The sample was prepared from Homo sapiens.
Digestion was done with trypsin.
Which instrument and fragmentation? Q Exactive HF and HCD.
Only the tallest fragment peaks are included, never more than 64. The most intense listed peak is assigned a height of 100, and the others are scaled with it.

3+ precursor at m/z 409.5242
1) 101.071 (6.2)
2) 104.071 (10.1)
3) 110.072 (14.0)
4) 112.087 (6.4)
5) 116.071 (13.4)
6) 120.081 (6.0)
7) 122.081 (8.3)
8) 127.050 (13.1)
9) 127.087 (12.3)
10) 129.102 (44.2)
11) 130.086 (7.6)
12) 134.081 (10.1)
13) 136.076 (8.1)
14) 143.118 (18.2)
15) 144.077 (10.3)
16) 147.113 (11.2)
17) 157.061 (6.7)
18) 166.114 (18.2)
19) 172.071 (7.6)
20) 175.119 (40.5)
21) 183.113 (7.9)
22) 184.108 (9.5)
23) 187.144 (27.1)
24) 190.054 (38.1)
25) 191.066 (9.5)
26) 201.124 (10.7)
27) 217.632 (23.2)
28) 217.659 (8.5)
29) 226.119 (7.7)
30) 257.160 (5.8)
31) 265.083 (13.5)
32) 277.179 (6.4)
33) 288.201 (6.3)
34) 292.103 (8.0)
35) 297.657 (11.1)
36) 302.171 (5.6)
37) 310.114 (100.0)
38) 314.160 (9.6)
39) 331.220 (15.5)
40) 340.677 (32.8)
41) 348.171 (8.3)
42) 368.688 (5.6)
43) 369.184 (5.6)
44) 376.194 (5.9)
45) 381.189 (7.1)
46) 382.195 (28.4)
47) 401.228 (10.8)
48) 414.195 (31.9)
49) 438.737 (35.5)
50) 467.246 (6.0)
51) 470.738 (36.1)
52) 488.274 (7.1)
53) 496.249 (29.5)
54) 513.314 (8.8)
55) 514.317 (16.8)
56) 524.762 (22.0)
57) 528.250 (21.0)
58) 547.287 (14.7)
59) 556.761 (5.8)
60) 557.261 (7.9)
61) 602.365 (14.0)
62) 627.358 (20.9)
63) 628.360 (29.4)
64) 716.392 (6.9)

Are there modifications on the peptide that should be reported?
Yes, the peptide has carbamidomethylation on the N-terminus and oxidation on M5.

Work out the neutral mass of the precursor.
1225.551 Da [(m/z − 1.00728) × 3].

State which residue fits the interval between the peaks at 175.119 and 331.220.
The gap equals 156.101 and corresponds to arginine (R), which has a residue mass of 156.101.

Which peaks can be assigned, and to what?
- 112.087: Imm-R-NH3
- 136.076: Imm-Y
- 144.077: a2
- 166.114: y2++
- 172.071: b2
- 175.119: y1
- 314.160: y7+++
- 331.220: y2
- 340.677: y5++
- 382.195: y6-CH4SO++
- 414.195: y6++
- 438.737: y7-CH4SO++
- 470.738: y7++
- 496.249: y8-CH4SO++
- 524.762: y9-CH4SO++
- 528.250: y8++
- 556.761: y9++
- 557.261: y9++ 13C

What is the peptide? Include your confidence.
#1 (cam)-GGDLM(ox)AYDRR (confidence 85%)